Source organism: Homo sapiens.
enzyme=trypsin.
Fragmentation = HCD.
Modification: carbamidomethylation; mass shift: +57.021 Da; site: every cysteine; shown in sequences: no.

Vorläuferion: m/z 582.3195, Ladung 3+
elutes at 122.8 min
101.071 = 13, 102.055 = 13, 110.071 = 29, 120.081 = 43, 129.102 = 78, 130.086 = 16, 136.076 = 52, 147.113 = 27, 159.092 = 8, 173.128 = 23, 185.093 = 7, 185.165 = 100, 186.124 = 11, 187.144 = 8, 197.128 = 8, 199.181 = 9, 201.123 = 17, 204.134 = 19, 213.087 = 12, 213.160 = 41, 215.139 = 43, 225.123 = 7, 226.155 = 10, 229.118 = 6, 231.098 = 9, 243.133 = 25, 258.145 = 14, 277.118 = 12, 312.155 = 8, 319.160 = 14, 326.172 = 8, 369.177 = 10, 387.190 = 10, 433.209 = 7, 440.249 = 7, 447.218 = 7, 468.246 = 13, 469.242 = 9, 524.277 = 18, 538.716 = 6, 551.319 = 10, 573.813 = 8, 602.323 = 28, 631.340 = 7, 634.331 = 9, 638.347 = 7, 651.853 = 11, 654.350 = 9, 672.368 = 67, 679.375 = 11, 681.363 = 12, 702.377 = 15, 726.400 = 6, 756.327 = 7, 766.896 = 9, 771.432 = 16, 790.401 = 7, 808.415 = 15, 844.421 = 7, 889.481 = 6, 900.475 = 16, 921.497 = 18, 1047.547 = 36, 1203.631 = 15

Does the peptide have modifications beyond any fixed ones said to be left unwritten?
Yes, report deamidation on N14.

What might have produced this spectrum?
  VLETVGVFEVPKQN(deam)GK | secure

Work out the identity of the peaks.
  185.17 a_2
  129.10 y_1-18
  672.37 y_6
  120.08 imm F
  215.14 int(LE-28)
  213.16 b_2
  1047.55 y_9
  602.32 y_11(2+)
  147.11 y_1
  243.13 int(LE)
  173.13 int(TV-28)
  204.13 y_2
  524.28 y_9(2+)
  201.12 int(TV)
  900.48 y_8
  130.09 y_1-17
  771.43 y_7
  1203.63 y_11
  702.38 y_13(2+)
  258.15 int(TVG)
  319.16 y_3
  101.07 imm Q
  102.06 imm E
  213.09 int(ET-18)
  277.12 int(FE)
  651.85 y_12(2+)
  186.12 y_2-18
  387.19 int(ETVG)
  226.16 int(PK)
  231.10 int(ET)
  766.90 y_14(2+)
  469.24 int(PKQN(deam))
  197.13 int(VP)
  573.81 y_10(2+)
  326.17 int(EVP)
  225.12 int(LE-18)
  433.21 int(GVFE)
  447.22 y_4
  229.12 int(EV)

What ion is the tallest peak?
Assignment for m/z 185.165: a_2, i.e. the first 2 residues (VL), charge 1+, minus CO.

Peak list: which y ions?
y1, y2, y3, y4, y6, y7, y8, y9, y10, y11, y12, y13 and y14.